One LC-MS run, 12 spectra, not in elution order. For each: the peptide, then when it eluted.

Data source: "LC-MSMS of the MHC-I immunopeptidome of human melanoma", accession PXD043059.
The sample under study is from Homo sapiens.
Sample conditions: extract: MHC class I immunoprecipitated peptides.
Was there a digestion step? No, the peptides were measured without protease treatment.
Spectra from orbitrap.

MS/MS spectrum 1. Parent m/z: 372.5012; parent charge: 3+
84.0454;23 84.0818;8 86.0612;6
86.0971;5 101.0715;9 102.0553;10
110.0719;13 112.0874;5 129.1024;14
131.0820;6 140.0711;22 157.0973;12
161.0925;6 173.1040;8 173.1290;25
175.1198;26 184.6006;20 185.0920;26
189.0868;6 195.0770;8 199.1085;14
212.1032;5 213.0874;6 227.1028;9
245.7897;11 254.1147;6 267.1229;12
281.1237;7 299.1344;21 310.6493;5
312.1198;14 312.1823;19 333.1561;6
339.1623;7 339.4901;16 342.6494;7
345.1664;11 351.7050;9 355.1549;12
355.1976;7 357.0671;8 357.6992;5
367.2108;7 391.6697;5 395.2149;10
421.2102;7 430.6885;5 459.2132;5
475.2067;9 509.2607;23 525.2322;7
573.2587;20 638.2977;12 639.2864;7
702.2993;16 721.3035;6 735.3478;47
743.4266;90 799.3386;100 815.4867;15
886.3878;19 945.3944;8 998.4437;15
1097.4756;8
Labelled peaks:
  84.0454 immonium E-H2O
  101.0715 a1
  102.0553 immonium E
  110.0719 immonium H
  112.0874 immonium R-NH3
  175.1198 y1
  212.1032 b2-H2O
  213.0874 b2-NH3
  267.1229 y6^3
  299.1344 b3-H2O
  312.1823 y2
  342.6494 y5-H2O^2
  391.6697 y6-NH3^2
  395.2149 y3-CH4SO
  459.2132 y3
  509.2607 y4-CH4SO
  525.2322 b5-H2O
  573.2587 y4
  702.2993 y5
  799.3386 y6
  886.3878 y7
Putative IDs:
- QTSPENM(+15.99)HR [0.99]
Retention time: 11.3 min

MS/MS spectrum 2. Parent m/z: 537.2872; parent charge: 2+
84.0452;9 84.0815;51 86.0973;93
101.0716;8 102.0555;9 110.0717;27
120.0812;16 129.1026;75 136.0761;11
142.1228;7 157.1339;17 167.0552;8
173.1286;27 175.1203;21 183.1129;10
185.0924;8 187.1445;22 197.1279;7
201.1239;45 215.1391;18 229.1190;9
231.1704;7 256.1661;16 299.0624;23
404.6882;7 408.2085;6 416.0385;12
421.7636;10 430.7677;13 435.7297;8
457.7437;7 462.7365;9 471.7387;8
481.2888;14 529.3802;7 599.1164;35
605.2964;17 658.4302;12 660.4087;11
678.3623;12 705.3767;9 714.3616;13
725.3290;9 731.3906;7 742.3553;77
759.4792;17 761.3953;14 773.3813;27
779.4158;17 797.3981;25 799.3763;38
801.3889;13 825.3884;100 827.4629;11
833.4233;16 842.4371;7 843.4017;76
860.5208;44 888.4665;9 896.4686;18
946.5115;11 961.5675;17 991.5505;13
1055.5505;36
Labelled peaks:
  84.0452 immonium E-H2O
  84.0815 immonium K-NH3
  86.0973 immonium L/I
  102.0555 immonium E
  110.0717 immonium H
  231.1704 y2
  462.7365 b8-H2O^2
  471.7387 b8^2
  605.2964 b5
  714.3616 a6
  725.3290 b6-NH3
  742.3553 b6
  825.3884 b7-H2O
  843.4017 b7
Putative IDs:
- KM(+15.99)SEIHTVL [0.98]
Retention time: 41.2 min

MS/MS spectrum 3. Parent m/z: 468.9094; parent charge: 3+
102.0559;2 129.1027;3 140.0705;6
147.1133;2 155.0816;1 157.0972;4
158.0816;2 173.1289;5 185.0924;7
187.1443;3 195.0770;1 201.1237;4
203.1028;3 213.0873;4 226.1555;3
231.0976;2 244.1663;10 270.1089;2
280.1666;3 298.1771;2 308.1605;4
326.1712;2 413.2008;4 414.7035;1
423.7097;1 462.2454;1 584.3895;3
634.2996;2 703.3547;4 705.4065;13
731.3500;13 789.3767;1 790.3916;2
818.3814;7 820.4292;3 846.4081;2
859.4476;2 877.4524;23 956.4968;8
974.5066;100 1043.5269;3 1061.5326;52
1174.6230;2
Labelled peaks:
  102.0559 a1
  129.1027 y1-H2O
  147.1133 y1
  155.0816 int PG
  157.0972 int SP-CO
  173.1289 int IS-CO
  185.0924 int SP
  201.1237 int IS
  203.1028 a2
  213.0873 b2-H2O
  226.1555 y2-H2O
  231.0976 b2
  244.1663 y2
  270.1089 int PGD
  280.1666 int ISP-H2O
  298.1771 int ISP
  326.1712 b3-H2O
  413.2008 b4-H2O
  462.2454 int GRTF
  705.4065 y6
  820.4292 y7
  859.4476 y8-H2O
  877.4524 y8
  956.4968 y9-H2O
  974.5066 y9
  1043.5269 y10-H2O
  1061.5326 y10
  1174.6230 y11
Putative IDs:
- ETISPGDGRTFPK [0.99]
Retention time: 42.6 min

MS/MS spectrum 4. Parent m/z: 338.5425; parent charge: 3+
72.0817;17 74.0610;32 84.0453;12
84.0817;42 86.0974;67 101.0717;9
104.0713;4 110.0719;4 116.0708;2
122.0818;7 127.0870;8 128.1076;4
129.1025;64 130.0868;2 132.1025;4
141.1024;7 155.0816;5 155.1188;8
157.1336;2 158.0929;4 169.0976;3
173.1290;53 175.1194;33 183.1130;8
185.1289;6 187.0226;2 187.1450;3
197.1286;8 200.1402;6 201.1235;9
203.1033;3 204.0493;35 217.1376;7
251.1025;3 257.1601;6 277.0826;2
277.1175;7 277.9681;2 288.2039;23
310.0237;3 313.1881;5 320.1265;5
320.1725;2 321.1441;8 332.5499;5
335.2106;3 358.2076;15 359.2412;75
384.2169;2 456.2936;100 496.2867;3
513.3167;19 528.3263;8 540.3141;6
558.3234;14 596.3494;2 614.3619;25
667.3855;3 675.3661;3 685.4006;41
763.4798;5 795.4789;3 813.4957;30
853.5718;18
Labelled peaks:
  72.0817 immonium V
  74.0610 a1
  84.0817 immonium K-NH3
  86.0974 immonium L/I
  127.0870 int GP-CO
  141.1024 int PA-CO
  155.0816 int GP
  157.1336 int AL-CO
  158.0929 y1-NH3
  169.0976 int PA
  173.1290 a2
  175.1194 y1
  183.1130 b2-H2O
  185.1289 int AL
  200.1402 int KA
  201.1235 b2
  257.1601 y5^2
  288.2039 y2
  358.2076 int KATG
  359.2412 y3
  456.2936 y4
  496.2867 y5-NH3
  513.3167 y5
  540.3141 b6-H2O
  558.3234 b6
  596.3494 y6-H2O
  614.3619 y6
  667.3855 y7-H2O
  685.4006 y7
  795.4789 y8-H2O
  813.4957 y8
Putative IDs:
- TVKATGPALR [0.99]
Retention time: 28.3 min

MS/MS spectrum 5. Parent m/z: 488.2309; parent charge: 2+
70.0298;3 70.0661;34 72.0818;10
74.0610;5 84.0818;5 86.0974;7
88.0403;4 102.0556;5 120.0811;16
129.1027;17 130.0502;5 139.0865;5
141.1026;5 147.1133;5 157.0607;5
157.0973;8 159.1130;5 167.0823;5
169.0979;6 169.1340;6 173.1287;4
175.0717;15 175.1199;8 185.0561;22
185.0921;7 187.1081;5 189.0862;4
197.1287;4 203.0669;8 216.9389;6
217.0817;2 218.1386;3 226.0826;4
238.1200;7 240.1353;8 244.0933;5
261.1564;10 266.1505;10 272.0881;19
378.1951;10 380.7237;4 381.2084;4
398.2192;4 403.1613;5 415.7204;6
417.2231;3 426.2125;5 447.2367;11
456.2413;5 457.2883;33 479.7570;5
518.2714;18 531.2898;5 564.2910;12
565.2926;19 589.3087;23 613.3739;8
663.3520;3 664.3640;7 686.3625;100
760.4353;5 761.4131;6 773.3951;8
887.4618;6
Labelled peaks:
  70.0661 immonium P
  84.0818 immonium K-NH3
  88.0403 a1
  129.1027 y1-H2O
  141.1026 int PA-CO
  147.1133 y1
  157.0973 int SP-CO
  167.0823 int SP-H2O
  169.0979 int PA
  175.0717 a2
  185.0561 b2-H2O
  185.0921 int SP
  203.0669 b2
  240.1353 int PAA
  261.1564 y2
  272.0881 b3-H2O
  378.1951 y7-H2O^2
  426.2125 int PAAW
  447.2367 y3
  518.2714 y4
  589.3087 y5
  686.3625 y6
  773.3951 y7
Putative IDs:
- DSSPAAWNK [0.99]
Retention time: 34.5 min

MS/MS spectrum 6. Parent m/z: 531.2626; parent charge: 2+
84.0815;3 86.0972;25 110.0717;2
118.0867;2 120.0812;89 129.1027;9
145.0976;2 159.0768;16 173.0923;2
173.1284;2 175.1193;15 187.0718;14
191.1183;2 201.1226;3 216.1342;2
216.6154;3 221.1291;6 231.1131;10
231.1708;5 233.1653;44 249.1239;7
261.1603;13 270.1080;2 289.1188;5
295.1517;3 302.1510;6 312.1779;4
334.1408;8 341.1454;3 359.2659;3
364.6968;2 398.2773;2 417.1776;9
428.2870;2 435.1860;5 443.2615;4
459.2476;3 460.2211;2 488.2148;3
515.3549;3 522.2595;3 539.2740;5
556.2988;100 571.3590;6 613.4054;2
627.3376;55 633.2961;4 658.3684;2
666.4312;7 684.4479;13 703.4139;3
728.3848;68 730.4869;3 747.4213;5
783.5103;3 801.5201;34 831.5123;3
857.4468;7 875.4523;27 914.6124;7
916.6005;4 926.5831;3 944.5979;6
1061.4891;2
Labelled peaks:
  110.0717 immonium H
  120.0812 immonium F
  145.0976 int TA-CO
  159.0768 a2
  173.0923 int TA
  175.1193 y1
  187.0718 b2
  221.1291 int FT-CO
  231.1131 int FT-H2O
  249.1239 int FT
  295.1517 y2-NH3
  312.1779 y2
  334.1408 b3
  364.6968 y6^2
  417.1776 b4-H2O
  435.1860 b4
  459.2476 y3
  488.2148 b5-H2O
  522.2595 parent-H2O^2
  539.2740 y4-NH3
  556.2988 y4
  627.3376 y5
  728.3848 y6
  857.4468 y7-H2O
  875.4523 y7
Putative IDs:
- DAFTAPFHR [0.99]
Looks chimeric with: FIASKGVKLV (2+), giving y1 118.0867, y2 231.1708, b2 261.1603, y3 359.2659, y5 515.3549, b7 703.4139, y7 730.4869, y8 801.5201, b8 831.5123, b9 944.5979
Retention time: 54.0 min

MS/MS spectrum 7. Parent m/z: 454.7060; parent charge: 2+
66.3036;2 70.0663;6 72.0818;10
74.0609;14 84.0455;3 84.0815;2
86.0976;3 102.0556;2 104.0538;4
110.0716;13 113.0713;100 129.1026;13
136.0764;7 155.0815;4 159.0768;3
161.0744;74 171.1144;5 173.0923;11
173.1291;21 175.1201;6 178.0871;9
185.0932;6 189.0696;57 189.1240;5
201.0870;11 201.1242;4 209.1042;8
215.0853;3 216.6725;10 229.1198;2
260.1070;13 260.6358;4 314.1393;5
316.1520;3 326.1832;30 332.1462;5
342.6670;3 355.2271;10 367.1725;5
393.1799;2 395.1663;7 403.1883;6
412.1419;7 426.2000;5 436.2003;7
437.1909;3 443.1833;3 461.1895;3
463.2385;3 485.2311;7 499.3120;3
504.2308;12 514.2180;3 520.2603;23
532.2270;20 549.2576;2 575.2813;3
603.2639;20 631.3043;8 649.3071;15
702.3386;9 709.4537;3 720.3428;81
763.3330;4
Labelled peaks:
  72.0818 immonium V
  84.0455 immonium E-H2O
  102.0556 immonium E
  104.0538 immonium M
  110.0716 immonium H
  161.0744 a2
  171.1144 y2-H2O
  173.0923 int AE-CO
  189.0696 b2
  189.1240 y2
  201.0870 int AE
  209.1042 int HA
  260.1070 b3
  260.6358 y5^2
  316.1520 y6-H2O^2
  326.1832 y3
  332.1462 int GHH
  395.1663 int AEGH
  426.2000 y8^2
  461.1895 int EGHH
  463.2385 y4
  520.2603 y5
  649.3071 y6
  702.3386 y7-H2O
  720.3428 y7
Putative IDs:
- GMAEGHHAV [0.99]
Retention time: 17.6 min

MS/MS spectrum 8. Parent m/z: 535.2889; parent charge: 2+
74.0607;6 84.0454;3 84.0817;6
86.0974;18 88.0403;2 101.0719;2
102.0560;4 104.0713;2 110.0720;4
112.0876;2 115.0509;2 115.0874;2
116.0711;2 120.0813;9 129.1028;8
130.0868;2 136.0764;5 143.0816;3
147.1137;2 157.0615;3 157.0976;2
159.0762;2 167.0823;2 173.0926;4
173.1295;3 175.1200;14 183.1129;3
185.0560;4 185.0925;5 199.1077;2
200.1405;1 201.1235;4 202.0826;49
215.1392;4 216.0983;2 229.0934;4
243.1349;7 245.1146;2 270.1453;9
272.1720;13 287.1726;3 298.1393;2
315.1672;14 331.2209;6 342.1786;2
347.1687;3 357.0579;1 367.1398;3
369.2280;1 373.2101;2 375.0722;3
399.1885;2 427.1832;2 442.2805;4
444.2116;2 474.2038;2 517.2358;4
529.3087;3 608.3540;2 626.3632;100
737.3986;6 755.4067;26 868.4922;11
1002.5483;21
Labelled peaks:
  84.0454 immonium E-H2O
  86.0974 immonium L/I
  102.0560 immonium E
  112.0876 immonium R-NH3
  157.0976 int PS-CO
  167.0823 int PS-H2O
  175.1200 y1
  185.0560 b2-NH3
  185.0925 int PS
  202.0826 b2
  215.1392 int IE-CO
  243.1349 int IE
  287.1726 a3
  298.1393 b3-NH3
  315.1672 b3
  427.1832 b4-NH3
  442.2805 y4
  444.2116 b4
  529.3087 y5
  608.3540 y6-H2O
  626.3632 y6
  737.3986 y7-H2O
  755.4067 y7
  868.4922 y8
Putative IDs:
- SNIEPSPVAR [0.90]
Retention time: 37.4 min

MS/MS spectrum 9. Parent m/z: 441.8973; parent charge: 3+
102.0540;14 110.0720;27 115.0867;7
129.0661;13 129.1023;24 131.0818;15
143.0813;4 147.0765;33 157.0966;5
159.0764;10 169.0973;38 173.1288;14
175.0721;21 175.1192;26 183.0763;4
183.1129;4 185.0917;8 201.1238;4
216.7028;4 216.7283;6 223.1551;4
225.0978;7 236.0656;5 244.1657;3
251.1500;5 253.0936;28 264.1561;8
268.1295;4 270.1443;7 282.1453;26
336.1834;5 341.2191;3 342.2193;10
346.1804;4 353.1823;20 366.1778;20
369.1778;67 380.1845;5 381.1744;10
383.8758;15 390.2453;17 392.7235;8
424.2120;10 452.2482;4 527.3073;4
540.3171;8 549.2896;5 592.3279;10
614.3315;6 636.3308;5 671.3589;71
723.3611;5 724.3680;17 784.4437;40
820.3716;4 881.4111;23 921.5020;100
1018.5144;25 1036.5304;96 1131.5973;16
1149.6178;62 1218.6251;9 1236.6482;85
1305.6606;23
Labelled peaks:
  110.0720 immonium H
  147.0765 a2
  173.1288 int SI-CO
  175.0721 b2
  175.1192 y1
  183.1129 int SI-H2O
  201.1238 int SI
  223.1551 int HL-CO
  225.0978 int SH
  251.1500 int HL
  253.0936 int DH
  264.1561 y4^2
  270.1443 b3-H2O
  336.1834 y6^2
  346.1804 y9^3
  366.1778 int IDH
  383.8758 y10^3
  390.2453 y3
  392.7235 y7^2
  452.2482 y8-H2O^2
  527.3073 y4
  614.3315 y5
  671.3589 y6
  784.4437 y7
  921.5020 y8
  1018.5144 y9-H2O
  1036.5304 y9
  1131.5973 y10-H2O
  1149.6178 y10
  1218.6251 y11-H2O
  1236.6482 y11
Putative IDs:
- SSIDHLGSHSKR [0.99]
Retention time: 16.0 min

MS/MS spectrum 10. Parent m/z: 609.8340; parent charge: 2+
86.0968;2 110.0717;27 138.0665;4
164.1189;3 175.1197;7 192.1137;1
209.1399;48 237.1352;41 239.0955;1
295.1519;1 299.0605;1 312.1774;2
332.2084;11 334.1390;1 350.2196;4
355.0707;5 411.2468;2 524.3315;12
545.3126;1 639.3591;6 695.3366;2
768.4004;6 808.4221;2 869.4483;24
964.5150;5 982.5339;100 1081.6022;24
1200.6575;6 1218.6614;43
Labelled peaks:
  86.0968 immonium L/I
  110.0717 immonium H
  175.1197 y1
  209.1399 a2
  237.1352 b2
  295.1519 y2-NH3
  312.1774 y2
  332.2084 b3-H2O
  350.2196 b3
  411.2468 y3
  524.3315 y4
  639.3591 y5
  695.3366 b6
  768.4004 y6
  808.4221 b7
  869.4483 y7
  964.5150 y8-H2O
  982.5339 y8
  1081.6022 y9
  1218.6614 parent
Putative IDs:
- HVLTEDIVHR [0.99]
Retention time: 40.6 min

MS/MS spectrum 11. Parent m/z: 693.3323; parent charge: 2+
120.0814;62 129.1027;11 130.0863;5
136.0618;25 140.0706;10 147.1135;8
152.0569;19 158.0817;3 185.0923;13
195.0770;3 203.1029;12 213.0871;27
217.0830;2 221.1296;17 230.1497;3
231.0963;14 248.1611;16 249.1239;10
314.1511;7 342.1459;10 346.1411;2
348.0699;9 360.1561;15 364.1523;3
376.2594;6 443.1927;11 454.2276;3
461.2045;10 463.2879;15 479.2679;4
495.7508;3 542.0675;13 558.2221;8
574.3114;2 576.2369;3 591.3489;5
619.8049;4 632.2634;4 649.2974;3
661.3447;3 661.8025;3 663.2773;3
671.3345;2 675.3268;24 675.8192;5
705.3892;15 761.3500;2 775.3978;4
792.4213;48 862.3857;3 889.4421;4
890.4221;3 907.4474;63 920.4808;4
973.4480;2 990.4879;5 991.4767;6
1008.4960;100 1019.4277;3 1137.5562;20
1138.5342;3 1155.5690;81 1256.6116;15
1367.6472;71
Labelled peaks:
  120.0814 immonium F
  129.1027 y1-H2O
  130.0863 y1-NH3
  147.1135 y1
  203.1029 a2
  213.0871 b2-H2O
  217.0830 int TD
  221.1296 int TF-CO
  230.1497 y2-H2O
  231.0963 b2
  248.1611 y2
  249.1239 int TF
  346.1411 int FTD-H2O
  360.1561 b3-H2O
  364.1523 int FTD
  376.2594 y3
  454.2276 y8^2
  461.2045 b4-H2O
  463.2879 y4
  495.7508 y9-H2O^2
  591.3489 y5
  619.8049 y11-H2O^2
  705.3892 y6
  775.3978 y7-NH3
  792.4213 y7
  889.4421 y8-H2O
  890.4221 y8-NH3
  907.4474 y8
  990.4879 y9-H2O
  991.4767 y9-NH3
  1008.4960 y9
  1137.5562 y10-H2O
  1138.5342 y10-NH3
  1155.5690 y10
  1256.6116 y11
Putative IDs:
- ETFTDSNQSKTK [0.99]
Retention time: 19.0 min

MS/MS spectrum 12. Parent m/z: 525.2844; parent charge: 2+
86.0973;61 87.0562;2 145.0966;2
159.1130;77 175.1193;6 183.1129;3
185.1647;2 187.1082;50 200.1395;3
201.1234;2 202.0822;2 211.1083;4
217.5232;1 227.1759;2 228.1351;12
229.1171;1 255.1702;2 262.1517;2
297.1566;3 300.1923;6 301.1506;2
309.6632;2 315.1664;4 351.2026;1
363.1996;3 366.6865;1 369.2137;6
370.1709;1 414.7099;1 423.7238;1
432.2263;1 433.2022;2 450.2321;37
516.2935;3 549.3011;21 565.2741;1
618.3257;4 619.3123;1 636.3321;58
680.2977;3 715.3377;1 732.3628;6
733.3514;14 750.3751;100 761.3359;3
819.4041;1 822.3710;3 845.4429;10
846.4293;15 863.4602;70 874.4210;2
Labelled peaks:
  86.0973 immonium L/I
  87.0562 immonium N
  159.1130 a2
  175.1193 y1
  187.1082 b2
  200.1395 int IN-CO
  202.0822 int NS
  228.1351 int IN
  262.1517 y2
  297.1566 int INS-H2O
  300.1923 b3
  301.1506 int NSV
  309.6632 y6-H2O^2
  315.1664 int INS
  363.1996 y3
  366.6865 y7-H2O^2
  423.7238 y8-NH3^2
  433.2022 y4-NH3
  450.2321 y4
  549.3011 y5
  618.3257 y6-H2O
  619.3123 y6-NH3
  636.3321 y6
  732.3628 y7-H2O
  733.3514 y7-NH3
  750.3751 y7
  845.4429 y8-H2O
  846.4293 y8-NH3
  863.4602 y8
Putative IDs:
- SVINSVSTSR [0.99]
Retention time: 37.7 min